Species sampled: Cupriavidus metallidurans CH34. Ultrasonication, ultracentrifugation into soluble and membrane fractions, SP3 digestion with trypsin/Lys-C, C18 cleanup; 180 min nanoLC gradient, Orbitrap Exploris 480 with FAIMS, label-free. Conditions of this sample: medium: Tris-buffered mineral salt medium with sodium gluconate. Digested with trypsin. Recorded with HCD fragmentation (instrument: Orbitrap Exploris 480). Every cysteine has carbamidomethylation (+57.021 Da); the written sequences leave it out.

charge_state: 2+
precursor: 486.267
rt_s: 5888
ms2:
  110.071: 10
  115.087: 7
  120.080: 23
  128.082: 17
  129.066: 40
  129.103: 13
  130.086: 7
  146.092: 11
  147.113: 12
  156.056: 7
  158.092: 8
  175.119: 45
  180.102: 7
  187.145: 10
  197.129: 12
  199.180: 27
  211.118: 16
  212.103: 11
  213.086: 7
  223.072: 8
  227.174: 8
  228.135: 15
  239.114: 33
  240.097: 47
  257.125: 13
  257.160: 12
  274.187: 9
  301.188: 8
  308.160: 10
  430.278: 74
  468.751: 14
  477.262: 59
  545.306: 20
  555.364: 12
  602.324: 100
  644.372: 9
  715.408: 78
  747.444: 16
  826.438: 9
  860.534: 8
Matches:
1) QQLGDGVVR, 0.99
Calculated mass: 970.5196 Da | Bond coverage: 6 of 8 | Source protein: ATP synthase subunit beta (atpD, Q1LHL0) | Protein's organism: Cupriavidus metallidurans | Measured neutral mass: 970.519 Da | Cleavage: one end was not made by the enzyme | Order not fixed by the main ion series: G6-V7
Interpreted peaks:
y1-NH3+ 158.09
y1+ 175.12
b2-H2O+ 239.11
b2-NH3+ 240.10
b2+ 257.13
y2-NH3+ 257.16
y2+ 274.19
y4+ 430.28
parent-H2O++ 477.26
y5+ 545.31
y6+ 602.32
y7+ 715.41
y8-NH3+ 826.44